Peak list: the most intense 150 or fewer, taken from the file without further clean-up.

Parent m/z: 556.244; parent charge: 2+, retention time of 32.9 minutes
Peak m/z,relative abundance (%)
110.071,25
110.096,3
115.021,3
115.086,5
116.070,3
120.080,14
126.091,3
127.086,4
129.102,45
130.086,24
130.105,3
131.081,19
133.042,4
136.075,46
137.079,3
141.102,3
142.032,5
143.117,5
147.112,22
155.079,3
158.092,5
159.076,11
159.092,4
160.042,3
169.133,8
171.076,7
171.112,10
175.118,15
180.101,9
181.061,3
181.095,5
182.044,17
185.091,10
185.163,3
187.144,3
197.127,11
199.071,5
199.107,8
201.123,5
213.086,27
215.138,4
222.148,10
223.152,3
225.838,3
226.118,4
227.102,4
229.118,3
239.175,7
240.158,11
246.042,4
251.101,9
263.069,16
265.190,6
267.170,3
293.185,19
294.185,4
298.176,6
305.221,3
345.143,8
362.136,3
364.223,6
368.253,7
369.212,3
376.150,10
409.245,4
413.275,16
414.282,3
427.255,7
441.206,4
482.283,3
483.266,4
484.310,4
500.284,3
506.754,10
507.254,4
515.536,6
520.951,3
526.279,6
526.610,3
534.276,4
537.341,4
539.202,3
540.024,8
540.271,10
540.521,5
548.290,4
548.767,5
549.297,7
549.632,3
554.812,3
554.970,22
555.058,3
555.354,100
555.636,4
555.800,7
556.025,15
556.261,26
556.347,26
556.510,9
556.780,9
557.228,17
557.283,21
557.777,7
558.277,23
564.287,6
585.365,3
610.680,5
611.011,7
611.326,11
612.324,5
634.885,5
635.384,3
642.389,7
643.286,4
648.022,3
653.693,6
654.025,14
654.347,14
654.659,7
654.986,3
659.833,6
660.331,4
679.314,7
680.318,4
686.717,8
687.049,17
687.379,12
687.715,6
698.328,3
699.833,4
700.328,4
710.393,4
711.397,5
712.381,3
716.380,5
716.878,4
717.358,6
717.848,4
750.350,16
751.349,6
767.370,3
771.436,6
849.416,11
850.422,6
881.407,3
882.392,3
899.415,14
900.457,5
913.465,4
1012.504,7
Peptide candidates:
#1 DM[Oxidation]VADFQNR | 90%
Formula: C45H70N14O17S
Calculated monoisotopic mass: 1110.4764 Da
Bond coverage: 5 of 8
From protein: Chromatin-remodeling ATPase INO80 (INO80, Q9ULG1)
Position in protein: 1158-1166
Species: Homo sapiens
Observed mass: 1110.473 Da
Order taken from the database: D1-M2, F6-N8
What each peak is: 175.118 y1, 564.287 y4, 679.314 y5, 750.350 y6, 849.416 y7, 263.069 b2, 362.136 b3, 158.092 y1-NH3, 199.071 b2-CH4SO, 120.080 imm(F), 680.318 y5 13C, 751.349 y6 13C, 850.422 y7 13C

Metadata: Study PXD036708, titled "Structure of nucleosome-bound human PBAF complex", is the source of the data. The material is from Homo sapiens. Digestion protease: trypsin. MS2 spectra: HCD, acquired on Q Exactive.